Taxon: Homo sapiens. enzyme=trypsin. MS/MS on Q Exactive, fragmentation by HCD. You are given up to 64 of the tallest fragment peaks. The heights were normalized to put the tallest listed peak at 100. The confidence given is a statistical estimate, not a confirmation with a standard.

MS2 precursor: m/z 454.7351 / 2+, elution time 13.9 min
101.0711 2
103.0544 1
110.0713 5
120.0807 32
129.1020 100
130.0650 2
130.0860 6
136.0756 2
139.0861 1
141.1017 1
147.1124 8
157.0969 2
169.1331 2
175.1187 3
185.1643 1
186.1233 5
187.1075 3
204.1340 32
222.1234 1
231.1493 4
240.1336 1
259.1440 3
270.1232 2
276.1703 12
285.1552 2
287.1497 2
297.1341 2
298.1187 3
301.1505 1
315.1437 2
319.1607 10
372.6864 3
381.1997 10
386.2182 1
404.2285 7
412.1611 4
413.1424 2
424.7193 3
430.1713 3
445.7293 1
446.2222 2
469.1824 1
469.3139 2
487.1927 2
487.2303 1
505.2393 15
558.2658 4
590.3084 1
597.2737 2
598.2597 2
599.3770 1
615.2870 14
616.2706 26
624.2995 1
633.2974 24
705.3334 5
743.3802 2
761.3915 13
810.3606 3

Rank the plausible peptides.
FKQWN(+0.98)GK [very strong, 99%]

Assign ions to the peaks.
ion	m/z
imm. Q	101.07
imm. F	120.08
y1-H2O	129.10
y1-NH3	130.09
y1	147.11
y2-H2O	186.12
y2-NH3	187.11
y2	204.13
b2-NH3	259.14
b2	276.17
int(QW-CO)	287.15
y3-H2O	301.15
int(QW)	315.14
y3	319.16
y6-NH3++	372.69
y6++	381.20
b3-H2O	386.22
b3	404.23
int(QWN(+0.98))	430.17
precursor-H2O++	445.73
precursor-NH3++	446.22
int(QWN(+0.98)G)	487.19
y4-H2O	487.23
y4	505.24
int(KQWN(+0.98))	558.27
b4	590.31
y5-NH3	616.27
y5	633.30
b5	705.33
y6	761.39

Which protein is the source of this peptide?
Apoptosis-inducing factor 1, mitochondrial (AIFM1, O95831), residues 193 to 199.

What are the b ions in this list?
b2, b3, b4 and b5.